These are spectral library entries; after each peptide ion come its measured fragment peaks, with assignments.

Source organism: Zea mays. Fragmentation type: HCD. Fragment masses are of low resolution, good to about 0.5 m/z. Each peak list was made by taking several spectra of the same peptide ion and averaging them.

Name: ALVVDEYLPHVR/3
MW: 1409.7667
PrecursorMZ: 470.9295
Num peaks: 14
249.2 33
284.2 55 b3
316.2 17
344.2 98
408.2 148
411.3 61 y3
491.3 94 y4-NH3
508.4 999 y4
621.5 259 y5
622.5 53 y5 iso1
784.5 298 y6
895.6 30 y7-H2O
913.6 189 y7
1011.7 26 y8-NH3
Confidence in the match: 0.99

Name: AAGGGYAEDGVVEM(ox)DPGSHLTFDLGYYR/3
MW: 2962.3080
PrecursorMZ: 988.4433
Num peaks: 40
136.0 303 imm(Y)
175.2 111 y1
201.1 106
272.2 102
361.2 116
378.2 140
406.3 120
432.3 153
449.3 203 a6
477.3 129 b6
558.4 125 y4
671.5 403 y5
672.5 151 y5 iso1
754.6 108
763.7 999 y13^2
764.5 192
786.5 105 y6
894.7 116 y15^2
933.6 149 y7
959.2 193 y16^2
976.8 155
1008.8 260 y17^2
1009.6 115
1034.6 345 y8
1035.5 147 y8 iso1
1054.8 125
1086.8 203 y19^2
1087.7 149
1144.3 204 y20^2
1147.6 203 y9
1148.6 105
1208.8 103 y21^2
1212.8 106
1244.3 215 y22^2
1245.3 144
1284.7 121 y10
1285.7 104 y10 iso1
1525.8 465 y13
1526.8 430 y13 iso1
1527.8 155
Confidence in the match: 0.99